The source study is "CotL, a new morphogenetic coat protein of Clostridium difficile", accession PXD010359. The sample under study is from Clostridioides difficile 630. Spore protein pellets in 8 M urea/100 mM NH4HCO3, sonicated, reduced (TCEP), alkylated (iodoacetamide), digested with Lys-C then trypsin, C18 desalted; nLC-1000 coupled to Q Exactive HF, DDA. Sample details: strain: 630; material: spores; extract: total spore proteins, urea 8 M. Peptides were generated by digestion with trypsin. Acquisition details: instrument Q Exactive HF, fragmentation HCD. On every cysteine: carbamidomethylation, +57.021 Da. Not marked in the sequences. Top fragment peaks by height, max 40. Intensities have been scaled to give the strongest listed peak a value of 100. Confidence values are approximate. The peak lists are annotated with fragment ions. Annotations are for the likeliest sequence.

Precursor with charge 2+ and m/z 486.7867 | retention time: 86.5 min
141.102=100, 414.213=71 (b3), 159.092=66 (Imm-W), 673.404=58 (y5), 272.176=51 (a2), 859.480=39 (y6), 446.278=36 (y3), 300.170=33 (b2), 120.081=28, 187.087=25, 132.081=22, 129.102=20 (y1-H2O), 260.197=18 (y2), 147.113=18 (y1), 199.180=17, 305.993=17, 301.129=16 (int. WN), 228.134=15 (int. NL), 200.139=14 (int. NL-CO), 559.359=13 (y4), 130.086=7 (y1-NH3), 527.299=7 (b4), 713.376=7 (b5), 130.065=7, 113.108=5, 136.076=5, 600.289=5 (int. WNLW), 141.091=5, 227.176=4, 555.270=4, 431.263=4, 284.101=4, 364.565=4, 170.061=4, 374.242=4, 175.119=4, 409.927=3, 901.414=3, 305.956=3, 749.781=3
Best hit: LWNLWIK
Confidence: 0.99
Other possibilities: none close
PTMs: none; Elemental formula: C50H73N11O9; Monoisotopic mass: 971.5593 Da; Residues whose order the peaks leave open: none